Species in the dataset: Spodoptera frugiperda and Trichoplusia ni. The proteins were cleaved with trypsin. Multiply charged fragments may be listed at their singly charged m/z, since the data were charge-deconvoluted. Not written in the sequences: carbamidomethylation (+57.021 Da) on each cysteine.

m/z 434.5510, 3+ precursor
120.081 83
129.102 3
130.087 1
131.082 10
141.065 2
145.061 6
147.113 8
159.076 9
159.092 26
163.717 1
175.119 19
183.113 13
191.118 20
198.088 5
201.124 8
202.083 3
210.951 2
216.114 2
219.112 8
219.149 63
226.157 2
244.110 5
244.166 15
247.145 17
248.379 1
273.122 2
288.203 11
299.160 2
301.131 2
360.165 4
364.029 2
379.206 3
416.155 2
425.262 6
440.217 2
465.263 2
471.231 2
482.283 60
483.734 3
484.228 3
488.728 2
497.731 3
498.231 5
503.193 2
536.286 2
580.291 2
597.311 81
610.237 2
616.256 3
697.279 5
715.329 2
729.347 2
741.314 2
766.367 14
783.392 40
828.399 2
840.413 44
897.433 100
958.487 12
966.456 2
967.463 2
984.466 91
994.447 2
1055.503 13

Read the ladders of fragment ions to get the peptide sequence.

The precursor m/z of 434.5510 at charge 3+ translates to a neutral mass of 1300.631 Da.

y ladder, read from the C-terminal end, beginning with water plus a proton (19.018):
y1 175.119: +156.101 = R
y2 288.203: +113.084 = L/I
y3 425.262: +137.059 = H
y4 482.283: +57.021 = G
y5 597.311: +115.028 = D
y6 783.392: +186.081 = W
y7 840.413: +57.021 = G
y8 897.433: +57.020 = G
y9 984.466: +87.033 = S
y10 1055.503: +71.037 = A
Difference between MH+ and the last y ion: 246.14 = a gap consistent with F + V

Reading, N- to C-terminus: (246.14 Da)ASGGWDGHLR (unresolved stretches are given as masses). L is written for L/I.

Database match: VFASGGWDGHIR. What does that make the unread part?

VF accounts for the 246.14 gap (calc. 246.137).
Whole peptide: calculated 1300.631 Da, measured 1300.631.

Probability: 99%
Identified fragments: y1+ 175.119, y2+ 288.203, y3+ 425.262, y4+ 482.283, y5+ 597.311, y5++ 299.160, y6+ 783.392, y7+ 840.413, y8+ 897.433, y9+ 984.466, y10+ 1055.503, b2+ 247.145, y6-NH3+ 766.367, y8-H2O++ 440.217, y9-H2O+ 966.456, y9-H2O++ 483.734, y9-NH3++ 484.228, a2+ 219.149, int AS-CO 131.082, int AS-H2O 141.065, int SG 145.061, int AS 159.076, int FA-CO 191.118, int SGG 202.083, int GW-CO 216.114, int FA 219.112, int GW 244.110, int ASGG 273.122, int GGW 301.131, int GGWD 416.155, imm. F 120.081, imm. W 159.092, y9-H2O+ isotope 967.463